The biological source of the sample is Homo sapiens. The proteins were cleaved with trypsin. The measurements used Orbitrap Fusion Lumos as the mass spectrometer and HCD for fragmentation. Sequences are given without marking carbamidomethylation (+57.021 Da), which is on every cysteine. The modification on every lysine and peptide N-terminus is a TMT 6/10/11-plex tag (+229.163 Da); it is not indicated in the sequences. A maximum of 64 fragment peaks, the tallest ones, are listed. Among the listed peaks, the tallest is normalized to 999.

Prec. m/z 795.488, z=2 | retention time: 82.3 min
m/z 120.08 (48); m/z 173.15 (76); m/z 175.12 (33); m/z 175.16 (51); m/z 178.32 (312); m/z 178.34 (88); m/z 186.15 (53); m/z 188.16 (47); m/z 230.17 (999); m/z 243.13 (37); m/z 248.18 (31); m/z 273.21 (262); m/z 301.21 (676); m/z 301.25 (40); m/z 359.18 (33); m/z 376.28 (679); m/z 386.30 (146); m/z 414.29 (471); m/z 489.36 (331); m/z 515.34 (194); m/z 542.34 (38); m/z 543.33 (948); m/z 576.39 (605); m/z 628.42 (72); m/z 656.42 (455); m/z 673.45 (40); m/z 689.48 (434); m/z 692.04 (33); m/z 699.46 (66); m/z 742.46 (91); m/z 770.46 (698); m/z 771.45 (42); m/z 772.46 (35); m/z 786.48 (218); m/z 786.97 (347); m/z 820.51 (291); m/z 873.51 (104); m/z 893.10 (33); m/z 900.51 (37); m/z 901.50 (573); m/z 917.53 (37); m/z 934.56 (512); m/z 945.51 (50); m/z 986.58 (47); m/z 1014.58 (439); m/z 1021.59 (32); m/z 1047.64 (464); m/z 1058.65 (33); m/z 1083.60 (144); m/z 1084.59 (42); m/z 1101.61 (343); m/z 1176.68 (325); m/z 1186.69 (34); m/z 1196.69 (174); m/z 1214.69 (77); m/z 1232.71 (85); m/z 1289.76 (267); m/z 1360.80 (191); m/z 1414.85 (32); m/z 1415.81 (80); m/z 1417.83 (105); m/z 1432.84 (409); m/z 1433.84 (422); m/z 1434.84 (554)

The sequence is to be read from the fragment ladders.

Precursor (2+) at m/z 795.488: neutral mass 1588.961 Da.

y series | from C-terminus | start H2O + H+ (19.018):
y1 376.28: +357.26 = K(+229.16)
y2 489.36: +113.08 = L/I
y3 576.39: +87.03 = S
y4 689.48: +113.09 = L/I
y5 820.51: +131.03 = M
y6 934.56: +114.05 = N
y7 1047.64: +113.08 = L/I
y8 1176.68: +129.04 = E
y9 1289.76: +113.08 = L/I
The whole peptide (MH+) lies 300.21 above the last y ion, matching A with the terminal +229.16

We read the b series from the N-terminus, starting from a proton (1.007):
b1 301.21: +300.20 = A with the terminal +229.16
b2 414.29: +113.08 = L/I
b3 543.33: +129.04 = E
b4 656.42: +113.09 = L/I
b5 770.46: +114.04 = N
b6 901.50: +131.04 = M
b7 1014.58: +113.08 = L/I
b8 1101.61: +87.03 = S
b9 1214.69: +113.08 = L/I
Going from the last b ion to the whole peptide (MH+ minus water): 357.27 = K(+229.16)

Record: peptide ALELNMLSLK, matched; mass 1588.963 Da, calculated. The ladders do not distinguish L from I.

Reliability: firm
Labelled peaks: 230.17 (tag ion) | 243.13 (LE internal) | 273.21 (a1) | 301.21 (b1) | 359.18 (LNM internal) | 376.28 (y1) | 386.30 (a2) | 414.29 (b2) | 489.36 (y2) | 515.34 (a3) | 543.33 (b3) | 576.39 (y3) | 628.42 (a4) | 656.42 (b4) | 689.48 (y4) | 742.46 (a5) | 770.46 (b5) | 786.48 (prec-H2O++) | 786.97 (prec-NH3++) | 820.51 (y5) | 873.51 (a6) | 901.50 (b6) | 917.53 (y6-NH3) | 934.56 (y6) | 986.58 (a7) | 1014.58 (b7) | 1047.64 (y7) | 1083.60 (b8-H2O) | 1084.59 (b8-NH3) | 1101.61 (b8) | 1176.68 (y8) | 1196.69 (b9-H2O) | 1214.69 (b9) | 1289.76 (y9)